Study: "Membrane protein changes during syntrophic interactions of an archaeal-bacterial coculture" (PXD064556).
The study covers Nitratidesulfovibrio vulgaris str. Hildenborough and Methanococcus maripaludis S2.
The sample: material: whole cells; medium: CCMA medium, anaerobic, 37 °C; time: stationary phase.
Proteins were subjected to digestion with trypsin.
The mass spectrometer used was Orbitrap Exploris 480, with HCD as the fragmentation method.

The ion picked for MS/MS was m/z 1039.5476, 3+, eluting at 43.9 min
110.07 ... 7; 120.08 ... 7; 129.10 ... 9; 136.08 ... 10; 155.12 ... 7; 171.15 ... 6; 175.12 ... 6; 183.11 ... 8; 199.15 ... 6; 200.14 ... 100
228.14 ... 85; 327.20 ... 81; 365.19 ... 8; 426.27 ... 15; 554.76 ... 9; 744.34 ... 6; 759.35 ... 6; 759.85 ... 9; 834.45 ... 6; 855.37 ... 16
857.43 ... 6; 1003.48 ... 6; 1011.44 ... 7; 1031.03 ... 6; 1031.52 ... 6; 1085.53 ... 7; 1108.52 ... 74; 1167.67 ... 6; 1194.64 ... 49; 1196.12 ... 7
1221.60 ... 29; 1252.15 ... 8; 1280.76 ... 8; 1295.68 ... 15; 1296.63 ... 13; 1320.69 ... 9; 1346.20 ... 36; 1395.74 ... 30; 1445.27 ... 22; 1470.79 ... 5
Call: NIVVTSDPETILSADKLVLPGVGNFGDSMK (tentative) or NIVVTSDPETILSADKIVLPGVGNFGDSMK (tentative)
Mass alone cannot separate the I and L versions.
Observed mass: 3115.621 Da
Matched peaks, taking the likeliest candidate: 365.19 (y3); 855.37 (y8); 1108.52 (y11); 554.76 (y11++); 1221.60 (y12); 1320.69 (y13); 1194.64 (y23++); 1252.15 (y24++); 1295.68 (y25++); 1346.20 (y26++); 1395.74 (y27++); 1445.27 (y28++); 228.14 (b2); 327.20 (b3); 426.27 (b4); 129.10 (y1-H2O); 200.14 (a2); 171.15 (int(VV-CO)); 199.15 (int(VV)); 120.08 (imm. F)